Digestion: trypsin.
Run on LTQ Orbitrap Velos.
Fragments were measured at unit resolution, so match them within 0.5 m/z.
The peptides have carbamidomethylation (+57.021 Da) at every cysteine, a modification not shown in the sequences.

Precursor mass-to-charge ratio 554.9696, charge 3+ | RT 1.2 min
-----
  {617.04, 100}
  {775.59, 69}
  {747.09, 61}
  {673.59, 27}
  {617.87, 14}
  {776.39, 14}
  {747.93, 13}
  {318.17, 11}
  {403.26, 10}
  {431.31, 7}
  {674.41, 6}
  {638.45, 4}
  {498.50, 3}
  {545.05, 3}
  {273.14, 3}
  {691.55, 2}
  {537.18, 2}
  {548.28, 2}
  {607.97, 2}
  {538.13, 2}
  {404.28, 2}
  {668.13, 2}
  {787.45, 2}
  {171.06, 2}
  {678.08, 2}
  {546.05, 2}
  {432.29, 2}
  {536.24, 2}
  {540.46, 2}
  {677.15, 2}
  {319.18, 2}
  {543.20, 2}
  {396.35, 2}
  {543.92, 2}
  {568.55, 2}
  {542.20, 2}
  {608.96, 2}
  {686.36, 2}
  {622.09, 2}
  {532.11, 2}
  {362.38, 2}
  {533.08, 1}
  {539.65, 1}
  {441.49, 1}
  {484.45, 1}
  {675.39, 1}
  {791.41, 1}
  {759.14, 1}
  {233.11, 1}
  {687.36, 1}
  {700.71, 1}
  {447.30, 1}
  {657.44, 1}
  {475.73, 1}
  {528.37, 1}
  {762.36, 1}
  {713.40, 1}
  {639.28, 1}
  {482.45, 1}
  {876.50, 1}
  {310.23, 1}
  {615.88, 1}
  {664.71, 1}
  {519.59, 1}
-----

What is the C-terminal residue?
Residue: lysine (K).

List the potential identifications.
IGFLPGQYINLHYK (confidence 99%)

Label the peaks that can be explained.
787.45 (y6), 617.04 (y10^2+), 673.59 (y11^2+ +L), 747.09 (y12^2+ +F), 775.59 (y13^2+ +G), 171.06 (b2 +IG), 318.17 (b3 +F), 431.31 (b4 +L), 607.97 (y10-H2O^2+), 403.26 (a4), 432.29 (b4 isotope)